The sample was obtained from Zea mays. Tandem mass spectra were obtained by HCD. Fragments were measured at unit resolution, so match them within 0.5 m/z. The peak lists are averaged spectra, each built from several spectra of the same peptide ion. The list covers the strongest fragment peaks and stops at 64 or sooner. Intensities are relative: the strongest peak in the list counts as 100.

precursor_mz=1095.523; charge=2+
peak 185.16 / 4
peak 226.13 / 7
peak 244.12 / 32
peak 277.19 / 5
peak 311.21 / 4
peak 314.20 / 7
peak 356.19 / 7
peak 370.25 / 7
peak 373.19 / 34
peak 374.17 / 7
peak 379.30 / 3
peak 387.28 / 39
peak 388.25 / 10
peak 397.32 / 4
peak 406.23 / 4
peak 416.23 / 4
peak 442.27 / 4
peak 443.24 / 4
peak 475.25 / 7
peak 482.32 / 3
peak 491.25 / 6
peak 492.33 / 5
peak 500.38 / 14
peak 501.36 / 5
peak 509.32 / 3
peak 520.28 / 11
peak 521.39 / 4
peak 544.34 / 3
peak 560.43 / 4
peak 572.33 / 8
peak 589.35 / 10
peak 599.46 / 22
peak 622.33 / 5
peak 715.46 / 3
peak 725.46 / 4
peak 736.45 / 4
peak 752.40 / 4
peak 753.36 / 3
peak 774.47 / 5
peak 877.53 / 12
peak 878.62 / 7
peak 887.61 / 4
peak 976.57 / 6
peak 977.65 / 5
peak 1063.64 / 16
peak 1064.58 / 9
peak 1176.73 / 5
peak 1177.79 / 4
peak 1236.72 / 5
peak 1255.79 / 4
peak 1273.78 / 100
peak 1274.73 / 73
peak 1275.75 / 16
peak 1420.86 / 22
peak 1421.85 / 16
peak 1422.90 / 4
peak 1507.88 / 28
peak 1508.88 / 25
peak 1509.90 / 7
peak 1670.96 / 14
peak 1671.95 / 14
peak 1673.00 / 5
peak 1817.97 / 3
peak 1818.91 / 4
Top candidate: NEEFYSFPISVYDVIPDR (high)
Modified residues: none; Share of listed intensity explained: 78%; Order taken from the database: N1-E2, Y12-D13, P16-R18
Explained peaks:
peak 185.16 / 4 (?)
peak 226.13 / 7 (b2-18)
peak 244.12 / 32 (b2)
peak 277.19 / 5 (?)
peak 311.21 / 4 (?)
peak 314.20 / 7 (?)
peak 356.19 / 7 (b3-17)
peak 370.25 / 7 (y3-17)
peak 373.19 / 34 (b3)
peak 374.17 / 7 (b3 iso1)
peak 379.30 / 3 (?)
peak 387.28 / 39 (y3)
peak 388.25 / 10 (y3 iso1)
peak 397.32 / 4 (?)
peak 406.23 / 4 (?)
peak 416.23 / 4 (?)
peak 442.27 / 4 (?)
peak 443.24 / 4 (?)
peak 475.25 / 7 (?)
peak 482.32 / 3 (y4-18)
peak 491.25 / 6 (?)
peak 492.33 / 5 (?)
peak 500.38 / 14 (y4)
peak 501.36 / 5 (y4 iso1)
peak 509.32 / 3 (?)
peak 520.28 / 11 (b4)
peak 521.39 / 4 (b4 iso1)
peak 544.34 / 3 (?)
peak 560.43 / 4 (?)
peak 572.33 / 8 (?)
peak 589.35 / 10 (?)
peak 599.46 / 22 (y5)
peak 622.33 / 5 (?)
peak 715.46 / 3 (?)
peak 725.46 / 4 (?)
peak 736.45 / 4 (?)
peak 752.40 / 4 (b6-18)
peak 753.36 / 3 (?)
peak 774.47 / 5 (?)
peak 877.53 / 12 (y7)
peak 878.62 / 7 (y7 iso1)
peak 887.61 / 4 (?)
peak 976.57 / 6 (y8)
peak 977.65 / 5 (?)
peak 1063.64 / 16 (y9)
peak 1064.58 / 9 (y9 iso1)
peak 1176.73 / 5 (y10)
peak 1177.79 / 4 (y10 iso1)
peak 1236.72 / 5 (?)
peak 1255.79 / 4 (y11-18)
peak 1273.78 / 100 (y11)
peak 1274.73 / 73 (y11 iso1)
peak 1275.75 / 16 (?)
peak 1420.86 / 22 (y12)
peak 1421.85 / 16 (y12 iso1)
peak 1422.90 / 4 (?)
peak 1507.88 / 28 (y13)
peak 1508.88 / 25 (y13 iso1)
peak 1509.90 / 7 (?)
peak 1670.96 / 14 (y14)
peak 1671.95 / 14 (y14 iso1)
peak 1673.00 / 5 (?)
peak 1817.97 / 3 (y15)
peak 1818.91 / 4 (y15 iso1)